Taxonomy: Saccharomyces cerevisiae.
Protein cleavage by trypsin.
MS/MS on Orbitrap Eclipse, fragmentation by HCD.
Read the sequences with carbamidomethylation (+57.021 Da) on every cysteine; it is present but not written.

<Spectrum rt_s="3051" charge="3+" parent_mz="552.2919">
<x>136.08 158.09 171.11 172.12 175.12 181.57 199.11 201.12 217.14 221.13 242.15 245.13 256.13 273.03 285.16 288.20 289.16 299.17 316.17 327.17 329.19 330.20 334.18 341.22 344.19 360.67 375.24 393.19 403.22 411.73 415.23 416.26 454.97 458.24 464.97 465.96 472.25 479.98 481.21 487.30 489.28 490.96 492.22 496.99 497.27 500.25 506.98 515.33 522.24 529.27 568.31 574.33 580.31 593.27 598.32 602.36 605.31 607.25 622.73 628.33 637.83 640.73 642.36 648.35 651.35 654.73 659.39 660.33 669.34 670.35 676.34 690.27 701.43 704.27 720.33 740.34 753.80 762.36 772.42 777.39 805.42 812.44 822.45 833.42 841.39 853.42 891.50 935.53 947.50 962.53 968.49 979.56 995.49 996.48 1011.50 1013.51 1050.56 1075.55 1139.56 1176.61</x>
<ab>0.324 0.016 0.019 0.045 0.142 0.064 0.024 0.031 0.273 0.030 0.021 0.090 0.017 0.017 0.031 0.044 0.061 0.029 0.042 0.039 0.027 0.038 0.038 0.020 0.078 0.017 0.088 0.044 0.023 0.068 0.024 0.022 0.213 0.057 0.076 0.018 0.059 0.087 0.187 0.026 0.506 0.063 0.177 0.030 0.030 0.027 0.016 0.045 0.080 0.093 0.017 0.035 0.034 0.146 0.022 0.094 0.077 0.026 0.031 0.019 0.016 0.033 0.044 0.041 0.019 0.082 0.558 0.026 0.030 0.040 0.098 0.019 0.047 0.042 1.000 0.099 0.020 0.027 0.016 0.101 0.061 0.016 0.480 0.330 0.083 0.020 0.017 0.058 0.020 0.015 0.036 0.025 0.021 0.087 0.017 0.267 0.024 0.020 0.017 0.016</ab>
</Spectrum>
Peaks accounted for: 175.12 y1, 288.20 y2, 375.24 y3, 489.28 y4, 659.39 y5, 330.20 y5²⁺, 822.45 y6, 411.73 y6²⁺, 935.53 y7, 1050.56 y8, 492.22 b4, 605.31 b5, 720.33 b6, 360.67 b6²⁺, 833.42 b7, 996.48 b8, 158.09 y1-NH3, 472.25 y4-NH3, 642.36 y5-NH3, 805.42 y6-NH3, 403.22 y6-NH3²⁺, 968.49 a8, 201.12 internal SI, 285.16 internal K(+42.01)N, 334.18 internal YK(+42.01), 136.08 immonium Y
Suggested sequence: GRYDIDIYK(+42.01)NSIR (prob. 0.99)
Formula: C73H115N21O23
Theoretical neutral mass: 1653.8475 Da
Error: +3.9 ppm
Intensity explained: 54%
Backbone bonds with an ion: 9 of 12
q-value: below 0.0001
From protein: FACT complex subunit POB3 (POB3, Q04636)